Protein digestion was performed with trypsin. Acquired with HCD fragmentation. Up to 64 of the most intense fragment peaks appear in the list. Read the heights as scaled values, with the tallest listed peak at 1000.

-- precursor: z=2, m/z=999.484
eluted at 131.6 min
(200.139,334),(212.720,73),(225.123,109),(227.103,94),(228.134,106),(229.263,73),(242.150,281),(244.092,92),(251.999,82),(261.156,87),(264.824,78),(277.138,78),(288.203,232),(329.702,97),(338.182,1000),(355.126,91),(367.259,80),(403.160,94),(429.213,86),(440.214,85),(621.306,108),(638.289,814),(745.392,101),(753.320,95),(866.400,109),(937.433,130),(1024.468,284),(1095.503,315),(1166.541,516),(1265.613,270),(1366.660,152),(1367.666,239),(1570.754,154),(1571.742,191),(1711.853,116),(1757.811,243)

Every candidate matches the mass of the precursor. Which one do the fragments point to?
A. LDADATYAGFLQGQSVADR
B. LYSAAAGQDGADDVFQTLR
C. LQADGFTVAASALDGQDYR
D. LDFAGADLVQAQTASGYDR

C, sequence LQADGFTVAASALDGQDYR.

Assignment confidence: 99%
Matched peaks: y2 (338.182), y5 (638.289), y6 (753.320), y7 (866.400), y8 (937.433), y9 (1024.468), y10 (1095.503), y11 (1166.541), y12 (1265.613), y13 (1366.660), y15 (1570.754), b2 (242.150), b2-NH3 (225.123), int QD (244.092), y13 iso1 (1367.666)